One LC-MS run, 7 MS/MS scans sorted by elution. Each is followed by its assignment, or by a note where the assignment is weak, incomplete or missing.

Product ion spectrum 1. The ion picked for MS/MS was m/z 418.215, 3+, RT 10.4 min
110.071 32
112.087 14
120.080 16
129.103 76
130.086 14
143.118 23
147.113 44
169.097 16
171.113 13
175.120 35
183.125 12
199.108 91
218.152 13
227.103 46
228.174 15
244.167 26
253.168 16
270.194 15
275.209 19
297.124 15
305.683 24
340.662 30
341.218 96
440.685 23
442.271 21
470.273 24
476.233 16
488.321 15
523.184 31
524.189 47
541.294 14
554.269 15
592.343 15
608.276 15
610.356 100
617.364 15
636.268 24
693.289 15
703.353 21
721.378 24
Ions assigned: 147.11 y1; 275.21 y2; 488.32 y4; 617.36 y5; 523.18 b4; 636.27 b5; 129.10 y1-H2O; 130.09 y1-NH3; 608.28 a5; 120.08 imm(F)
Top hit: MN[+0.9840]EFLENVKK (prob. 0.95)

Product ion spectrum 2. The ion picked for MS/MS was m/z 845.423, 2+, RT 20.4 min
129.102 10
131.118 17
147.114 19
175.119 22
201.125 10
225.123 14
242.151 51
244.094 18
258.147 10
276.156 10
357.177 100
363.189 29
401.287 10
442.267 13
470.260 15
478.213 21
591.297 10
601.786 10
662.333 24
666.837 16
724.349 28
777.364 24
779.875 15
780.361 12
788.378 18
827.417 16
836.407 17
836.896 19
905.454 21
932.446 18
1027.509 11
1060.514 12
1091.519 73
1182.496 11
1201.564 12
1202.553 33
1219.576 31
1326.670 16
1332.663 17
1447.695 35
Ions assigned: 147.11 y1; 276.16 y2; 363.19 y3; 478.21 y4; 591.30 y5; 662.33 y6; 777.36 y7; 905.45 y8; 1091.52 y10; 1219.58 y11; 1332.66 y12; 666.84 y12^2; 1447.70 y13; 724.35 y13^2; 788.38 y14^2; 242.15 b2; 357.18 b3; 470.26 b4; 1027.51 b9; 1326.67 b12; 129.10 y1-H2O; 258.15 y2-H2O; 1201.56 y11-H2O; 1202.55 y11-NH3; 601.79 y11-NH3^2; 779.88 y14-NH3^2; 225.12 b2-NH3; 442.27 a4; 836.41 precursor-NH3^2; 244.09 QD internal
Top hit: LQDIQGEKDALDSEK picked at isotope +1 (prob. 0.99)

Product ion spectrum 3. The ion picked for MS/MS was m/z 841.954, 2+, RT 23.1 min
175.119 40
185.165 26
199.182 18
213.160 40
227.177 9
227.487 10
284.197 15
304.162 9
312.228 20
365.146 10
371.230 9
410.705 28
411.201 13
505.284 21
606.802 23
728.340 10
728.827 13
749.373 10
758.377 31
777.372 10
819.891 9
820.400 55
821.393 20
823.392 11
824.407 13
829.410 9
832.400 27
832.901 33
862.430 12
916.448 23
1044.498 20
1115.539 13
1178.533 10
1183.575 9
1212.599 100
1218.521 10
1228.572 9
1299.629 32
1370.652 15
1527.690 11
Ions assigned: 175.12 y1; 304.16 y2; 758.38 y7; 829.41 y8; 916.45 y9; 1044.50 y11; 1115.54 y12; 1212.60 y13; 606.80 y13^2; 1299.63 y14; 1370.65 y15; 213.16 b2; 312.23 b3; 185.17 a2
Top hit: LVVASPAGASAPQATGER picked at isotope +1 (prob. 0.99)

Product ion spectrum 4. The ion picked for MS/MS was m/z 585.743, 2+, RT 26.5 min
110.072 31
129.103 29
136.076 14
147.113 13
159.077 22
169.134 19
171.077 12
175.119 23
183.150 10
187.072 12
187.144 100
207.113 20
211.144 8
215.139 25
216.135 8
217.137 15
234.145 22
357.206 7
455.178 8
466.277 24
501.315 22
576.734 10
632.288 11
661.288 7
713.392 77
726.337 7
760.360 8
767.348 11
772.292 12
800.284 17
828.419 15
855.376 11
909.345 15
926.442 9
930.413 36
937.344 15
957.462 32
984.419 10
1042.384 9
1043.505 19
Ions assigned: 147.11 y1; 234.15 y2; 855.38 y6; 984.42 y7; 187.07 b2; 800.28 b6; 937.34 b7; 129.10 y1-H2O; 216.14 y2-H2O; 159.08 a2; 772.29 a6; 909.35 a7; 576.73 precursor-H2O^2; 110.07 imm(H)
Top hit: DAEEWFHSK with a sodium ion in place of a proton (+21.982 Da) (unlocalised) (prob. 0.90)

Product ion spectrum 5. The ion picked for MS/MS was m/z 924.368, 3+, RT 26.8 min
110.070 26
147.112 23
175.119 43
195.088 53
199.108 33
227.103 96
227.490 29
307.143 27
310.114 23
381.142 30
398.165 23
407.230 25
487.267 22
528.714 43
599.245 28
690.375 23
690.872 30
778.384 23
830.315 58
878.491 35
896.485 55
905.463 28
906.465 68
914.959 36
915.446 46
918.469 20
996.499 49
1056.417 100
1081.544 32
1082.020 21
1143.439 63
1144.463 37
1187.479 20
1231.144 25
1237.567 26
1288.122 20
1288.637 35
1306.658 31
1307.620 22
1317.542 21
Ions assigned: 147.11 y1; 307.14 y2; 599.25 y4; 830.32 y6; 1056.42 y8; 528.71 y8^2; 1143.44 y9; 398.17 b4; 381.14 b4-NH3
Top hit: GNPEPPASGEM[+15.9949]DDNSLSPEAC[+57.0215]YEC[+57.0215]K picked at isotope +1 (prob. 0.35); GNPEPP[+15.9949]ASGEMDDNSLSPEAC[+57.0215]YEC[+57.0215]K picked at isotope +1 (prob. 0.20); GNPEP[+15.9949]PASGEMDDNSLSPEAC[+57.0215]YEC[+57.0215]K picked at isotope +1 (prob. 0.20); GNPEPPASGEM[+15.9949]DDN[+0.9840]SLSPEAC[+57.0215]YEC[+57.0215]K (prob. 0.10)

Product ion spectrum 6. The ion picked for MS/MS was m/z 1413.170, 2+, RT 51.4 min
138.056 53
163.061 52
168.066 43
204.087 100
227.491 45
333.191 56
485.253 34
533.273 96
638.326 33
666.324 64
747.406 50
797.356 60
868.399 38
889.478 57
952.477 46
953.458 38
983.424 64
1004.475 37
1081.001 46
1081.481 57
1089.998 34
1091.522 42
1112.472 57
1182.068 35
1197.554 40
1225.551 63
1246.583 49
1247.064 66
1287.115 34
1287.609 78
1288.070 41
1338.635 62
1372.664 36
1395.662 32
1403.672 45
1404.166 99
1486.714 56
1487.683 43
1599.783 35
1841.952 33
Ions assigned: 333.19 y2; 533.27 y4; 747.41 y6; 889.48 y8; 1091.52 y10; 1372.66 y13; 1486.71 y14; 1599.78 y15; 666.32 b6; 797.36 b7; 868.40 b8; 983.42 b9; 1112.47 b10; 1225.55 b11; 1338.64 b12; 1090.00 b21^2; 1182.07 b23^2; 1246.58 b24^2; 1081.00 b21-H2O^2; 1081.48 b21-NH3^2; 638.33 a6; 1197.55 a11; 1403.67 precursor-H2O^2; 1404.17 precursor-NH3^2
Top hit: VDTVNHMADELINSGHSDAATIAEWK picked at isotope +1 (prob. 0.99)

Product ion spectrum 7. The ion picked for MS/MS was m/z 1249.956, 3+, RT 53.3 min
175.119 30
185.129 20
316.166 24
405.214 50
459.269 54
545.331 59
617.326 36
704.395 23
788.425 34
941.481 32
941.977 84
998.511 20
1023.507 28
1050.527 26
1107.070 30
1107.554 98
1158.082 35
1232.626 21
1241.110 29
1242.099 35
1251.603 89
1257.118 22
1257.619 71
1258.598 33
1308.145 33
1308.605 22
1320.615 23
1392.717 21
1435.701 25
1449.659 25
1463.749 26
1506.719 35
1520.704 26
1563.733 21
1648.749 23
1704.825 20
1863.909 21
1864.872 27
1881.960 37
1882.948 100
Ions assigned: 545.33 y5; 941.48 y8; 998.51 y9; 1563.73 y13; 1864.87 y16; 1257.62 y23^2; 1308.15 y24^2; 405.21 b4; 1023.51 y18-NH3^2; 316.17 b3-H2O
Top hit: FSVAIQTC[+57.0215]LITPAEGPVVTAQ[+0.9840]YEC[+57.0215]LGC[+57.0215]VHPISTK (prob. 0.50)

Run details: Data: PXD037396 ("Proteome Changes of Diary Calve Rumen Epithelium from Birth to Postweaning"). Sample origin: Bos taurus. The sample: strain: Holstein; material: rumen epithelium. The sample was digested using trypsin. For these measurements the instrument was Q Exactive HF and fragmentation was done by HCD.